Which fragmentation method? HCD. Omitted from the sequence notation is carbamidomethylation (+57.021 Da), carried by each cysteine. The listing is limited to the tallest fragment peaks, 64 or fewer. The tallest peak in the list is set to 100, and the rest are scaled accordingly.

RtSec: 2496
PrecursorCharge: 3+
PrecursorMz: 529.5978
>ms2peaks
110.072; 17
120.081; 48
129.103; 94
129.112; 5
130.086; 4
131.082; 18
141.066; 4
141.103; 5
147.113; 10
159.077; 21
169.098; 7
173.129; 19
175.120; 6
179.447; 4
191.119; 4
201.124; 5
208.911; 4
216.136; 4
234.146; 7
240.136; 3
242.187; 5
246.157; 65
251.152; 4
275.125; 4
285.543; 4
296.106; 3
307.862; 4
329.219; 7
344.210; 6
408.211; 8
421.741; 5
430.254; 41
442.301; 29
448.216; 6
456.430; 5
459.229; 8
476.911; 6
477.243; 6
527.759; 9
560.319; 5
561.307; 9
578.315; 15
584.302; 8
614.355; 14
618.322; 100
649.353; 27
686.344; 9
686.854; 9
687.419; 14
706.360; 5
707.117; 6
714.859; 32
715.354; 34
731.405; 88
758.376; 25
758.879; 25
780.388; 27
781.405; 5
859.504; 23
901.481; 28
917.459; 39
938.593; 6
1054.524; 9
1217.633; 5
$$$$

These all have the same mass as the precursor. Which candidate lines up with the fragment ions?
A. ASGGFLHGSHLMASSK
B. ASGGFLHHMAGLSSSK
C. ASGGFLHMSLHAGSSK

B, ASGGFLHHMAGLSSSK. Matched b and y ions by option: 11 for A, 15 for B and 11 for C.

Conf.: very strong
Ion assignments: {"Imm-H": 110.072, "Imm-F": 120.081, "y1-H2O": 129.103, "y1-NH3": 130.086, "a2": 131.082, "b2-H2O": 141.066, "y1": 147.113, "b2": 159.077, "y2-H2O": 216.136, "y2": 234.146, "y4": 408.211, "y9²⁺": 459.229, "y14³⁺": 476.911, "y14³⁺ iso1": 477.243, "y10²⁺": 527.759, "y6": 578.315, "y11²⁺": 584.302, "y7": 649.353, "y13²⁺": 686.344, "y14²⁺": 714.859, "y14²⁺ iso1": 715.354, "y15²⁺": 758.376, "y15²⁺ iso1": 758.879, "y8": 780.388, "y9": 917.459, "y10": 1054.524}